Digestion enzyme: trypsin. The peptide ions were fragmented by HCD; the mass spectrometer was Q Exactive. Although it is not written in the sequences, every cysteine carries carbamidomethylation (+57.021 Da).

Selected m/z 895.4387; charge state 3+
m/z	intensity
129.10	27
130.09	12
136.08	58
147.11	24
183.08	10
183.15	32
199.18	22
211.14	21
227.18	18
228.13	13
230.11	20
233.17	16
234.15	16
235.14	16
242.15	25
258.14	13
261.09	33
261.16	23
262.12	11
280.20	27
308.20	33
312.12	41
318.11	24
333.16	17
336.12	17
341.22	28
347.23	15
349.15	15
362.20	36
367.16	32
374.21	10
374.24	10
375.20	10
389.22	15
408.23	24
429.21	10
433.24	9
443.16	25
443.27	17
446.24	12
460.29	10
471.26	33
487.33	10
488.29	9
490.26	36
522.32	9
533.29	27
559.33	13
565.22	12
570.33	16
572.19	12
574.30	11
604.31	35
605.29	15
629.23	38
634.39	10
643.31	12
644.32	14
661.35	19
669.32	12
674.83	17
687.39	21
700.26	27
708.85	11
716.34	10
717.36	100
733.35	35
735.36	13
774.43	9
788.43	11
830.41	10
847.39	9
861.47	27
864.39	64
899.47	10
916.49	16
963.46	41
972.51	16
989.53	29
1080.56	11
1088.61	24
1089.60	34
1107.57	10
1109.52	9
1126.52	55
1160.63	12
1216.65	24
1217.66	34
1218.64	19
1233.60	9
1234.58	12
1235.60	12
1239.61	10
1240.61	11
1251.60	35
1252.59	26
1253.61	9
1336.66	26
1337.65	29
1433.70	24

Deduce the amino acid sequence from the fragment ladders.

The precursor at m/z 895.4387 with charge 3+ has a neutral mass of 2683.294 Da.

y series read C-terminus first; origin at water plus a proton (19.018):
y1 147.11: +128.09 = K
y3 362.20: +215.09 = a gap, perhaps N + T, or Q + S
y4 433.24: +71.04 = A
y5 490.26: +57.02 = G
y6 604.31: +114.05 = N
y7 733.35: +129.04 = E
y8 864.39: +131.04 = M
y9 963.46: +99.07 = V
y10 1126.52: +163.06 = Y
y11 1239.61: +113.09 = L/I
y12 1336.66: +97.05 = P
y13 1433.70: +97.04 = P
Remainder from the last y ion to MH+: 1250.60 = unidentified residues

The b-ion series, read from the N-terminus, with a start of 1.007 (one proton):
b2 227.18: +226.17 = a mass that would fit L/I + L/I
b3 341.22: +114.04 = N
b4 488.29: +147.07 = F
b5 559.33: +71.04 = A
b6 687.39: +128.06 = Q
b7 788.43: +101.04 = T
b8 916.49: +128.06 = Q
b? 1251.60: +335.11 = unidentified residues

These steps get as far as [gap 226.17]NFAQTQ[gap 335.11]PPLYVMENGA[gap 215.09]K, leaving the gaps open. L = Leu or Ile.

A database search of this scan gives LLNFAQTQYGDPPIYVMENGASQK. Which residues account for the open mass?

226.17: LL, 226.168 by calculation
335.11: YGD, 335.112 by calculation
215.09: SQ, 215.091 by calculation
Total: 2683.295 Da calculated, 2683.294 Da from the precursor.

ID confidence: 0.99
Matched peaks:
147.11,y1
362.20,y3
433.24,y4
490.26,y5
604.31,y6
733.35,y7
864.39,y8
963.46,y9
1126.52,y10
1239.61,y11
1336.66,y12
1433.70,y13
717.36,y13^2+
227.18,b2
341.22,b3
488.29,b4
559.33,b5
687.39,b6
788.43,b7
916.49,b8
1251.60,b11
129.10,y1-18
130.09,y1-17
258.14,y2-17
708.85,y13-17^2+
471.26,b4-17
899.47,b8-17
1233.60,b11-18
1234.58,b11-17
199.18,a2
460.29,a4
308.20,internal PPI
333.16,internal NFA
336.12,internal YGD
349.15,internal QYG
367.16,internal GDPP
374.21,internal PIY
375.20,internal LNF
429.21,internal AQTQ
446.24,internal LNFA
570.33,internal PPIYV
136.08,imm Y
1240.61,y11 iso1
1337.65,y12 iso1